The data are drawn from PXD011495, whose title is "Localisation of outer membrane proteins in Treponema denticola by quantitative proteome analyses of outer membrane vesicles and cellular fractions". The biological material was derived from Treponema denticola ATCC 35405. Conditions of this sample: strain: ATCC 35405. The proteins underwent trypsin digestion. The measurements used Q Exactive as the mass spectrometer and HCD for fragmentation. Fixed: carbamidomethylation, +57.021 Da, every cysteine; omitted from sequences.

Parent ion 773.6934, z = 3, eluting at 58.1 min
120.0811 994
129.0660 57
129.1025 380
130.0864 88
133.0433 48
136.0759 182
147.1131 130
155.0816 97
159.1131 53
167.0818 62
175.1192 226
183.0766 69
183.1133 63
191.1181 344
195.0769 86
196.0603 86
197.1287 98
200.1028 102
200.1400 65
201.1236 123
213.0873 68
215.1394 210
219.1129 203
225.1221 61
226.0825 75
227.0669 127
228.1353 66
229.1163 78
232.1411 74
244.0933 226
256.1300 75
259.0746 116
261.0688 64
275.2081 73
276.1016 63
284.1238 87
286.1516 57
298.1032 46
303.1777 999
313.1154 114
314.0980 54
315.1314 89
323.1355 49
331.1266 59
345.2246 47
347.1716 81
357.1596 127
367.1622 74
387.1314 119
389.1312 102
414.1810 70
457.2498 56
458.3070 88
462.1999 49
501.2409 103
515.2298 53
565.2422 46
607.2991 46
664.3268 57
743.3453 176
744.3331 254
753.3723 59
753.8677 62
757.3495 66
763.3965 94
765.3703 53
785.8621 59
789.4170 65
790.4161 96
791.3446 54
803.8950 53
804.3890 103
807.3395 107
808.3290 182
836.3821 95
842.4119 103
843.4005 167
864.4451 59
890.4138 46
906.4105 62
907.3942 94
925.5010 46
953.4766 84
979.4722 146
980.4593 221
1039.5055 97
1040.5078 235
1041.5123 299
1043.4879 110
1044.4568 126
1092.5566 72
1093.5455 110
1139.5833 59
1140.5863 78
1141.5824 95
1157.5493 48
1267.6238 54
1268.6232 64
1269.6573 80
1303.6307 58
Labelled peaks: 175.1192 y1, 303.1777 y2, 565.2422 y4, 808.3290 y7, 907.3942 y8, 1044.4568 y9, 1157.5493 y10, 757.3495 y13 2+, 785.8621 y14 2+, 836.3821 y15 2+, 219.1129 b2, 347.1716 b3, 462.1999 b4, 286.1516 y2-NH3, 501.2409 y4-CH4SO, 744.3331 y7-CH4SO, 843.4005 y8-CH4SO, 980.4593 y9-CH4SO, 1093.5455 y10-CH4SO, 804.3890 y15-CH4SO 2+, 191.1181 a2, 228.1353 int VGA, 244.0933 int GAN[Deamidated], 256.1300 int TGP, 313.1154 int QDS-H2O, 315.1314 int AQD, 331.1266 int QDS, 357.1596 int PMQ, 414.1810 int GPMQ, 607.2991 int PMQLH, 120.0811 immonium F
Proposed peptide: FAQDSVTGPMQLHVGAN[Deamidated]M[Oxidation]DQR (0.90)
Elemental formula: C96H151N29O34S2 | Theoretical neutral mass: 2318.0420 Da | Precursor mass error: +7.1 ppm | Share of listed intensity explained: 47% | Bonds covered: 13 of 20 | From protein: Flagellin (TDE_1475, Q73MN3) | Protein positions: 140-160 | Observed mass: 2318.058 Da